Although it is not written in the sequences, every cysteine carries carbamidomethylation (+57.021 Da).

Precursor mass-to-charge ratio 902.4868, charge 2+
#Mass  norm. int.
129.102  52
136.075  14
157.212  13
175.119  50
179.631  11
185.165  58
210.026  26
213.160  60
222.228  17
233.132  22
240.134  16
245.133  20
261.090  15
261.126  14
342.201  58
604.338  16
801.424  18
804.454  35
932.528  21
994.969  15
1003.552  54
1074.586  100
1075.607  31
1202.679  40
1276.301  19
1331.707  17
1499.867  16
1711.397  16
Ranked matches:
#1 VLEMEKAAQSLSTLQR: 99%
PTMs: none | Calculated mass: 1802.9560 Da | Precursor error: +1.7 ppm | Explained intensity: 62% | Cleavages seen: 9 of 15 | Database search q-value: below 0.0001 | Taxon: Leishmania tarentolae | Neutral mass: 1802.959 Da
Peak labels:
175.119,y1
185.165,a2
213.160,b2
261.090,internal EM
342.201,b3
604.338,y5
801.424,b7
804.454,y7
1003.552,y9
1074.586,y10
1202.679,y11
1331.707,y12

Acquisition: The study's record names Leishmania tarentolae and Trypanosoma cruzi cruzi. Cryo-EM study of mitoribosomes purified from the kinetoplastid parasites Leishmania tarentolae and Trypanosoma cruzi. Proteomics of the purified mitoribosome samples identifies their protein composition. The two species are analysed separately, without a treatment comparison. Proteins precipitated in cold ammonium acetate/methanol, digested with trypsin, analysed by nanoLC-MS/MS on a Q Exactive Plus with EASY-nanoLC 1000, label-free. The proteins underwent trypsin digestion. These are HCD spectra.